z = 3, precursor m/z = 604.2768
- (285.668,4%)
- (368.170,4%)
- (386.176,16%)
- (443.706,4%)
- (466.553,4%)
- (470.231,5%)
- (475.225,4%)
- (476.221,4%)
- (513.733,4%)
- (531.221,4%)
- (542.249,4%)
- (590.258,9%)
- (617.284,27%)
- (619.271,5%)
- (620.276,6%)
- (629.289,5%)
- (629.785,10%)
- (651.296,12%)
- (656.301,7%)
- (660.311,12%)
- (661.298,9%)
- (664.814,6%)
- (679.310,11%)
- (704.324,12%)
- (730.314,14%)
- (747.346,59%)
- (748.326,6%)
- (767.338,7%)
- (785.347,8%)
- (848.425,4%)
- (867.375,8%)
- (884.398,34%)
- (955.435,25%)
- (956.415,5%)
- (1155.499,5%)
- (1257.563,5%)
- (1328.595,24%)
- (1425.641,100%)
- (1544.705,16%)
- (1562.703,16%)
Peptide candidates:
* TFHPAGSSAAHSGHYQR - 99%
Mods: none
Mass error: -11.6 ppm
Explained intensity: 71%
Backbone bonds with an ion: 9 of 16
From protein: Zona pellucida sperm-binding protein 2 (Zp2, P20239)
Organism: Mus musculus
Measured neutral mass: 1809.809 Da
Termini: one end was not made by the enzyme
Stretches of unproven order: T1-F2, G6-S8, G13-R17
Ion assignments: {"y14+": 1425.641, "y6+": 747.346, "y7+": 884.398, "y8+": 955.435, "y13+": 1328.595, "b3+": 386.176, "y15-H2O+": 1544.705, "y15+": 1562.703, "y6-NH3+": 730.314, "y5+": 660.311, "y14-H2O++": 704.324, "y7-NH3+": 867.375, "b8+": 785.347, "b8-H2O+": 767.338, "y12-H2O++": 620.276, "y12++": 629.289, "y12+": 1257.563, "y9++": 513.733, "b3-H2O+": 368.170}

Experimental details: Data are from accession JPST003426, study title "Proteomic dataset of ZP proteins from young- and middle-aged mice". organism=Mus musculus. Experimental condition: material: zona pellucida from MII oocytes. Cleavage enzyme: trypsin.